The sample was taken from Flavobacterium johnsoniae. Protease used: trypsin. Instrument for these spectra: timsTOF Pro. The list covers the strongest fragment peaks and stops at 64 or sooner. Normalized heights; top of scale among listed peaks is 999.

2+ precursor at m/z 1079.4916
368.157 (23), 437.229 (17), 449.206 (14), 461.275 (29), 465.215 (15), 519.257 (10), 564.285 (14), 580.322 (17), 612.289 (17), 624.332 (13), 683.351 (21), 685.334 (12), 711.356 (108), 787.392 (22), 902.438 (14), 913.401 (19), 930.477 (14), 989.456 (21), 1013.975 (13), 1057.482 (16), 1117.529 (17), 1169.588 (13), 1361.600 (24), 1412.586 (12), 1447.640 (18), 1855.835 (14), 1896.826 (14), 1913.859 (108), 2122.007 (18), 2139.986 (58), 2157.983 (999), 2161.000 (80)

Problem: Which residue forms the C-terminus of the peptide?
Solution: Lysine (K).

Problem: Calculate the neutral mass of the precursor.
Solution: 2156.969 Da, which is the difference m/z − 1.00728 multiplied by 2.

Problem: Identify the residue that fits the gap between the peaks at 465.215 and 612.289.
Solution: Observed 147.074, residue mass 147.068, matched to phenylalanine (F).

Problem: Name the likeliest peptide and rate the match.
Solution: MIGYFVSDQQSDYYQSVK
Assignment confidence: high

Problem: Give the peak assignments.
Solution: 2157.983 [p], 711.356 [b6], 1913.859 [y16], 461.275 [y4], 787.392 [y6], 989.456 [y8], 913.401 [b8], 1447.640 [y12], 612.289 [b5], 1117.529 [y9], 465.215 [b4], 449.206 [FVSD internal], 1896.826 [y16-NH3], 902.438 [y7], 624.332 [y5], 1013.975 [y17++]

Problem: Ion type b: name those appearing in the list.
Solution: b4, b5, b6 and b8.

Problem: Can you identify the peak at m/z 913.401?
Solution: You are looking at b8 at m/z 913.401, which corresponds to the first 8 residues (MIGYFVSD), charge 1+.

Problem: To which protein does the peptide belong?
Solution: Transcription-repair-coupling factor (mfd, A0A1J7CSH5), residues 1054 to 1071.

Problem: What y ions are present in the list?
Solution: y4, y5, y6, y7, y8, y9, y12, y16 and y17.